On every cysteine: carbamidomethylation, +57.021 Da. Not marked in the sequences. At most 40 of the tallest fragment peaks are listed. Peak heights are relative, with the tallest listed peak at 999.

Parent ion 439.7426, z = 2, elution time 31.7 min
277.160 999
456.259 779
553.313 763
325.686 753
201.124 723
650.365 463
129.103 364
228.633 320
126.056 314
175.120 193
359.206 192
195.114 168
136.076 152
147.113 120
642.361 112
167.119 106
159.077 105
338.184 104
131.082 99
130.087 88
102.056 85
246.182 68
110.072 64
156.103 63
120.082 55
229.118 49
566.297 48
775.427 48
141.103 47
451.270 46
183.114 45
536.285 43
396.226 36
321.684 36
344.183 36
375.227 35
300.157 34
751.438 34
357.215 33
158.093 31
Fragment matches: y_1 175.120; y_3 359.206; y_4 456.259; y_4^2 228.633; y_5 553.313; y_5^2 277.160; y_6 650.365; y_6^2 325.686; b_2 229.118; y_1-17 158.093; y_5-17 536.285; a_2 201.124; int(PP-28) 167.119; int(PP) 195.114
Ranked matches:
* DIPPPPSR: very strong
Formula: C39H63N11O12; Calculated monoisotopic mass: 877.4658 Da; Bond coverage: 5 of 7; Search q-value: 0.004; From protein: Glycerol-3-phosphate dehydrogenase (GUT2, A0A1D8PMP1); Precursor neutral mass: 877.471 Da; Residues whose order the peaks leave open: D1-I2, P6-S7

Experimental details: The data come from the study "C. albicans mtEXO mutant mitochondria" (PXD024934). The biological source of the sample is Candida albicans. The proteins were cleaved with trypsin. Instrument and fragmentation method: LTQ Orbitrap Elite, HCD.